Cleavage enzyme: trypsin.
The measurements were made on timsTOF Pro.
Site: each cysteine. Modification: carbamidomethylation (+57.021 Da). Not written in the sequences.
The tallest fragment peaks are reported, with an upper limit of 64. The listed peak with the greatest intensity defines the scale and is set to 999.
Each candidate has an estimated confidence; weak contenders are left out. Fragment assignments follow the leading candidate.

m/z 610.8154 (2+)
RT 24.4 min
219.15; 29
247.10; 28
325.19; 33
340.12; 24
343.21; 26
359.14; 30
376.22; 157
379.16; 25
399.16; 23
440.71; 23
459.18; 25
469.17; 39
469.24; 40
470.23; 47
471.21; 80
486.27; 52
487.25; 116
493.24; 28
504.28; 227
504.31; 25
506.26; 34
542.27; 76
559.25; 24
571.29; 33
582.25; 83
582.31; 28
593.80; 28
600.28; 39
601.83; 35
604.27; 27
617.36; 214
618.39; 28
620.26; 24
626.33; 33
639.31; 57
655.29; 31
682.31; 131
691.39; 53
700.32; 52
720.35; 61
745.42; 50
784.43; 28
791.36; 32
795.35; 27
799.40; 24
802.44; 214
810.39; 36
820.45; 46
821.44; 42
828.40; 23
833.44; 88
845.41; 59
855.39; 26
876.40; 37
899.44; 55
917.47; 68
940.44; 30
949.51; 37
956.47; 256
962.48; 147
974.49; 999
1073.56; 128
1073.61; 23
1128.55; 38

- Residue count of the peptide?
  Length: 11 residues.

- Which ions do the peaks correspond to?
  376.22: y3 +TQK
504.28: y4 +Q
617.36: y5 +L
745.42: y6 +Q
802.44: y7 +G
917.47: y8 +D
974.49: y9 +G
1073.56: y10 +V
604.27: b6
845.41: b8 +LQ
486.27: y4-H2O
487.25: y4-NH3
784.43: y7-H2O
956.47: y9-H2O
700.32: b7-NH3
828.40: b8-NH3
219.15: a2

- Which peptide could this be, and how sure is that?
    FVGDGQLQTQK [confident]

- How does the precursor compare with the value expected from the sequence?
  Theory gives m/z 610.8171; the error is then -2.8 ppm.

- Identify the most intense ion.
  mz=974.49; ion=y9; description=the last 9 residues (GDGQLQTQK), charge 1+

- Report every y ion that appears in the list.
  y3, y4, y5, y6, y7, y8, y9 and y10.

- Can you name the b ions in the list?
  b6 and b8.